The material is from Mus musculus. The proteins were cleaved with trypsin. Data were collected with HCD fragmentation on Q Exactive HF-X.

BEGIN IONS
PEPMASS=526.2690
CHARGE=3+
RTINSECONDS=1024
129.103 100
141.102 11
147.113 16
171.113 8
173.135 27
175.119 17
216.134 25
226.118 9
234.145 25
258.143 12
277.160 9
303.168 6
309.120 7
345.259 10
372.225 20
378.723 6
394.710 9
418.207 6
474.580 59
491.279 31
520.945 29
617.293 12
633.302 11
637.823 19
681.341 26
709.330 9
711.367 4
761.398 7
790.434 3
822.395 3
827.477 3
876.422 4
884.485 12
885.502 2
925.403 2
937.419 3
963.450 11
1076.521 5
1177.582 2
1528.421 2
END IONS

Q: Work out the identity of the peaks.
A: y1 (175.119) | y5 (633.302) | y6 (761.398) | y7 (876.422) | y8 (963.450) | y9 (1076.521) | y10 (1177.582) | y11++ (637.823) | y12++ (681.341) | b2 (216.134) | b3 (303.168)

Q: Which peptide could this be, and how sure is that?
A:
1. SKSPTISDKNSQER, probability 99%

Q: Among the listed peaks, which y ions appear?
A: y1, y5, y6, y7, y8, y9, y10, y11 and y12.

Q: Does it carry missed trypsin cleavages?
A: Missed cleavage count: 2; located after K2 and K9.

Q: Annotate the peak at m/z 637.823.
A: The signal at m/z 637.823 corresponds to y11++, namely the last 11 residues (PTISDKNSQER), charge 2+.

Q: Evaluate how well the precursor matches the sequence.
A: The computed m/z is 526.2690; the error is therefore -0.1 ppm.